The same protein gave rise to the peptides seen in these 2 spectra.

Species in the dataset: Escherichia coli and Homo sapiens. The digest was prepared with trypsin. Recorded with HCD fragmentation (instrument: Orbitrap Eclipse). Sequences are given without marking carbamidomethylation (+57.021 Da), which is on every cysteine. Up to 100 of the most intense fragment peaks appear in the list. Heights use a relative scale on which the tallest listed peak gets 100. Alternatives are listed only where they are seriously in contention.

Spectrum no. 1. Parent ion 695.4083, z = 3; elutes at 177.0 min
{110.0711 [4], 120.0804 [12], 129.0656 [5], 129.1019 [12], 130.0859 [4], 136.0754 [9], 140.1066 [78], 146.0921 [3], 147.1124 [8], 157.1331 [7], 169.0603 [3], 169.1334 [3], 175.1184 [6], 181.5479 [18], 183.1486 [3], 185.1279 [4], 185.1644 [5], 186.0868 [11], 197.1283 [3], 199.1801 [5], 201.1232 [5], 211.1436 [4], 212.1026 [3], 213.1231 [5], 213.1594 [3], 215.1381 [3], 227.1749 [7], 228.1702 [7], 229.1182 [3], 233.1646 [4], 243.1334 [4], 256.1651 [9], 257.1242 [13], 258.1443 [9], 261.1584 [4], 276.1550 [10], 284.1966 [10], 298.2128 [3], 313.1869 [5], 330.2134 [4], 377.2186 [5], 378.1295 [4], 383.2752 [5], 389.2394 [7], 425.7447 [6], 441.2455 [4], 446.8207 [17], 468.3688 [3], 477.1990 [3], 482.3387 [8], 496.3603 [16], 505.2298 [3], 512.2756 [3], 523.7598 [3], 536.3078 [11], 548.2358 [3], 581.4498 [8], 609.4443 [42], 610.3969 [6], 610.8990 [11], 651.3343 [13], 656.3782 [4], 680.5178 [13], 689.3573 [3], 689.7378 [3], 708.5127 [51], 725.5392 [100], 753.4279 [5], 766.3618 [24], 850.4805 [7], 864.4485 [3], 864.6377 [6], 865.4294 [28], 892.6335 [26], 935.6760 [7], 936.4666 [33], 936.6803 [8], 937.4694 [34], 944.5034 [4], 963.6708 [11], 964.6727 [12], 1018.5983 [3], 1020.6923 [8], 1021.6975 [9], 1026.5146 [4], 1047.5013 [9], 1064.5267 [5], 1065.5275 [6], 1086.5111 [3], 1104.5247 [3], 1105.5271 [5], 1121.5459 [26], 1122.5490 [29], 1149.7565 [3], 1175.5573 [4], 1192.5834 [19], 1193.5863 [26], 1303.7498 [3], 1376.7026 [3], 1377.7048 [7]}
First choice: RIILLVK(+56.03)AGQAVDDFIEK
P(correct): 0.90
Close rivals: none
Matched peaks: {"120.0804": "imm(F)", "129.0656": "int. AG", "129.1019": "y1-H2O", "130.0859": "y1-NH3", "147.1124": "y1", "185.1644": "int. LV-CO", "186.0868": "int. GQ", "199.1801": "int. II-CO", "213.1594": "int. LV", "215.1381": "int. IE-CO", "227.1749": "int. II", "228.1702": "int. K(+56.03)A-CO", "233.1646": "int. FI-CO", "243.1334": "int. IE", "256.1651": "int. K(+56.03)A", "257.1242": "int. AGQ", "258.1443": "y2-H2O", "261.1584": "int. FI", "276.1550": "y2", "284.1966": "int. VK(+56.03)", "313.1869": "int. K(+56.03)AG", "378.1295": "int. DDF", "383.2752": "b3", "389.2394": "y3", "441.2455": "int. K(+56.03)AGQ", "446.8207": "b7++", "468.3688": "a4", "477.1990": "int. VDDF", "482.3387": "b8++", "496.3603": "b4", "505.2298": "int. DFIE", "523.7598": "y9-H2O++", "536.3078": "y4", "581.4498": "a5", "609.4443": "b5", "610.3969": "b11++", "651.3343": "y5", "680.5178": "a6", "689.7378": "precursor-NH3+++", "708.5127": "b6", "766.3618": "y6", "864.6377": "a7", "865.4294": "y7", "892.6335": "b7", "935.6760": "a8", "936.4666": "y8", "937.4694": "y8 isotope", "963.6708": "b8", "964.6727": "b8 isotope", "1020.6923": "b9", "1021.6975": "b9 isotope", "1047.5013": "y9-NH3", "1064.5267": "y9", "1065.5275": "y9 isotope", "1104.5247": "y10-NH3", "1121.5459": "y10", "1122.5490": "y10 isotope", "1175.5573": "y11-NH3", "1192.5834": "y11", "1193.5863": "y11 isotope", "1376.7026": "y12"}

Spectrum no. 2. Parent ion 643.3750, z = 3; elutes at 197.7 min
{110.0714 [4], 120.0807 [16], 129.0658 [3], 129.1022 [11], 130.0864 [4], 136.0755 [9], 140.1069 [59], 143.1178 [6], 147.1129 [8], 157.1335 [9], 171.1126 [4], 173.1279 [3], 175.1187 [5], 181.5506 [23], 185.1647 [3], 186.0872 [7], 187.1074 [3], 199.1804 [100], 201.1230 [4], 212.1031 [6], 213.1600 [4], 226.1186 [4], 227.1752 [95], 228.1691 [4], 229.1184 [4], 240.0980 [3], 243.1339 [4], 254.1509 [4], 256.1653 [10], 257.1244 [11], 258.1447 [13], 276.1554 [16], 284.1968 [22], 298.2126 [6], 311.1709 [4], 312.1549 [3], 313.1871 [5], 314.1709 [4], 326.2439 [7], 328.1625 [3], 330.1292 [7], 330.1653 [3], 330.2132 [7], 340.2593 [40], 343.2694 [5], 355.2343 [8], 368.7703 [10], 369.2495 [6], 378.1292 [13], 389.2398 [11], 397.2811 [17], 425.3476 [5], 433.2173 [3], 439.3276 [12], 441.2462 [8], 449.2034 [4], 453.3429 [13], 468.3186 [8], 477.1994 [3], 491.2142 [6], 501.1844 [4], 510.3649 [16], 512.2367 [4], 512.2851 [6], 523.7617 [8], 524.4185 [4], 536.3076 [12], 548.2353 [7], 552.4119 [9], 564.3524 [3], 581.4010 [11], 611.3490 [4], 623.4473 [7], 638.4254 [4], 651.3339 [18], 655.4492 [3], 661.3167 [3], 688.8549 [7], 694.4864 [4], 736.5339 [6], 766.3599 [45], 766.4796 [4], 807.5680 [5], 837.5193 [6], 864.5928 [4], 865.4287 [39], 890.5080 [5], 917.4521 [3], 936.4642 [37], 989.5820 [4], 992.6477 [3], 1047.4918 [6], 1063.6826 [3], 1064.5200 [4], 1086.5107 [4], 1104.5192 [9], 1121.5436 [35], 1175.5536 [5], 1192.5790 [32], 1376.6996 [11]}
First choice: IILLVK(+56.03)AGQAVDDFIEK
P(correct): 0.90
Close rivals: none
Matched peaks: {"120.0807": "imm(F)", "129.0658": "int. AG", "129.1022": "y1-H2O", "130.0864": "y1-NH3", "143.1178": "int. AV-CO", "147.1129": "y1", "171.1126": "int. AV", "185.1647": "int. LV-CO", "186.0872": "int. GQ", "199.1804": "a2", "213.1600": "int. LV", "227.1752": "b2", "228.1691": "int. K(+56.03)A-CO", "243.1339": "int. IE", "256.1653": "int. K(+56.03)A", "257.1244": "int. AGQ", "258.1447": "y2-H2O", "276.1554": "y2", "284.1968": "int. VK(+56.03)", "313.1871": "int. K(+56.03)AG", "326.2439": "int. LLV", "328.1625": "int. AGQA", "330.1292": "int. VDD", "340.2593": "b3", "355.2343": "int. VK(+56.03)A", "368.7703": "b6++", "378.1292": "int. DDF", "389.2398": "y3", "397.2811": "int. LVK(+56.03)", "425.3476": "a4", "433.2173": "y7++", "439.3276": "int. ILLV", "441.2462": "int. K(+56.03)AGQ", "453.3429": "b4", "468.3186": "int. LVK(+56.03)A", "477.1994": "int. VDDF", "491.2142": "int. DDFI", "510.3649": "int. LLVK(+56.03)", "523.7617": "y9-H2O++", "524.4185": "a5", "536.3076": "y4", "552.4119": "b5", "651.3339": "y5", "688.8549": "y12++", "736.5339": "b6", "766.3599": "y6", "807.5680": "b7", "864.5928": "b8", "865.4287": "y7", "936.4642": "y8", "992.6477": "b9", "1047.4918": "y9-NH3", "1063.6826": "b10", "1064.5200": "y9", "1104.5192": "y10-NH3", "1121.5436": "y10", "1175.5536": "y11-NH3", "1192.5790": "y11", "1376.6996": "y12"}

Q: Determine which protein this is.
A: 6-phosphogluconate dehydrogenase, decarboxylating (PGD, P52209, Homo sapiens).

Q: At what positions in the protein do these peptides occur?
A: RIILLVKAGQAVDDFIEK (70-87), IILLVKAGQAVDDFIEK (71-87).

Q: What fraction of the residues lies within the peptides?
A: 4% (18 of 483 residues).